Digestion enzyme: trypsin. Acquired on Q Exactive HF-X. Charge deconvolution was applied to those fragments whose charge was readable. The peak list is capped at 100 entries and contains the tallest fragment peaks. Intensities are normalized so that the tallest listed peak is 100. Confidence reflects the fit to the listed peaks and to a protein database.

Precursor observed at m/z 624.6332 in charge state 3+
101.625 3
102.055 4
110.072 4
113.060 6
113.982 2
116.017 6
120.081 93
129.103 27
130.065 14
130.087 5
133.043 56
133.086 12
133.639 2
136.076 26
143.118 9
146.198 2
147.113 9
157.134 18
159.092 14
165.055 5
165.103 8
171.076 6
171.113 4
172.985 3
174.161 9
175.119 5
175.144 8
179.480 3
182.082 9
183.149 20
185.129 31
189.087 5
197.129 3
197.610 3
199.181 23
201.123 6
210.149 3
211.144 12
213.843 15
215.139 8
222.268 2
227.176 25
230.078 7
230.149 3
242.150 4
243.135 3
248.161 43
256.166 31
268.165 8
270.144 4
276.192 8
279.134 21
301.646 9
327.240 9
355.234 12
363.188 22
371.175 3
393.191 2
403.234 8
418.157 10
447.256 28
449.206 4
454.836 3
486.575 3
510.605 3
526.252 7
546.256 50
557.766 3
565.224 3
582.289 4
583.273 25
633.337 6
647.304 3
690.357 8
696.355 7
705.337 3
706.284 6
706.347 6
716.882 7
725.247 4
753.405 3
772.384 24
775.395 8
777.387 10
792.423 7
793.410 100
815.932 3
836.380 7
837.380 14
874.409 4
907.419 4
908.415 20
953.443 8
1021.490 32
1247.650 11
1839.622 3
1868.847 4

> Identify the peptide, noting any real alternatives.
#1 IAAVSTNDFC(+57.02)PLGYN(+0.98)TK	0.99

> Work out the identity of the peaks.
y1 = 147.113; y2 = 248.161; y3 = 363.188; y4 = 526.252; y5 = 583.273; y6 = 696.355; y7 = 793.410; y8 = 953.443; b2 = 185.129; b3 = 256.166; b4 = 355.234; b8 = 772.384; y1-H2O = 129.103; y1-NH3 = 130.087; y2-H2O = 230.149; y7-H2O = 775.395; a2 = 157.134; a4 = 327.240; AAV internal = 242.150; PLG internal = 268.165; C(+57.02)PL internal = 371.175; STND internal = 418.157; LGYN(+0.98) internal = 449.206; PLGYN(+0.98) internal = 546.256; PLGYN(+0.98)T internal = 647.304; imm(F) = 120.081; imm(C(cam)) = 133.043; imm(Y) = 136.076

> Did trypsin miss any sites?
The peptide contains none.

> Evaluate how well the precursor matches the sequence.
By calculation the m/z is 624.6330, which means an error of +0.3 ppm.